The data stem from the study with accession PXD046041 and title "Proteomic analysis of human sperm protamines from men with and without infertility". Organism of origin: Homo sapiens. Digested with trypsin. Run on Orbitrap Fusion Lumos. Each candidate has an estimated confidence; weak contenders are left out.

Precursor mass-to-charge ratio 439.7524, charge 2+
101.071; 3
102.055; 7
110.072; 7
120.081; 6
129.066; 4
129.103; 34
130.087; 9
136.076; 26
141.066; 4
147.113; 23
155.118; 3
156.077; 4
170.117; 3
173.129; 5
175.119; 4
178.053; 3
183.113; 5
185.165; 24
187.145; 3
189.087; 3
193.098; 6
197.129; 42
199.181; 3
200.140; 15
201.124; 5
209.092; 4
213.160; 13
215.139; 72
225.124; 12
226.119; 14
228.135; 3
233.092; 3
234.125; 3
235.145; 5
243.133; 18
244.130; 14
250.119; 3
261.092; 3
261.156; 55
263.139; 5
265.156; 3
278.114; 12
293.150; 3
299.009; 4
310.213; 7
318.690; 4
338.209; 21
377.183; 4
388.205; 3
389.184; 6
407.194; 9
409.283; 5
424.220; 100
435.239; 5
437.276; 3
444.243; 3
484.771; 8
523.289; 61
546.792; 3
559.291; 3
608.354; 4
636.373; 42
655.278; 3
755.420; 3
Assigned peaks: {"102.055": "a1", "129.103": "y1-H2O", "130.087": "y1-NH3", "136.076": "imm(Y)", "147.113": "y1", "185.165": "internal LV-CO", "213.160": "internal LV", "215.139": "a2", "225.124": "b2-H2O", "235.145": "internal VY-CO", "243.133": "b2", "244.130": "y2-NH3", "250.119": "internal YN-CO", "261.156": "y2", "263.139": "internal VY", "278.114": "internal YN", "318.690": "y5++", "338.209": "b3-H2O", "377.183": "internal VYN", "407.194": "y3-NH3", "424.220": "y3", "437.276": "b4-H2O", "523.289": "y4", "636.373": "y5"}
Suggested sequence: ELLVYNK [99%]
PTMs: none; Molecular formula: C41H67N9O12; Monoisotopic mass: 877.4909 Da; Intensity explained: 72%; Bonds covered: 5 of 6; Neutral mass: 877.490 Da; Cleavage: one end was not made by the enzyme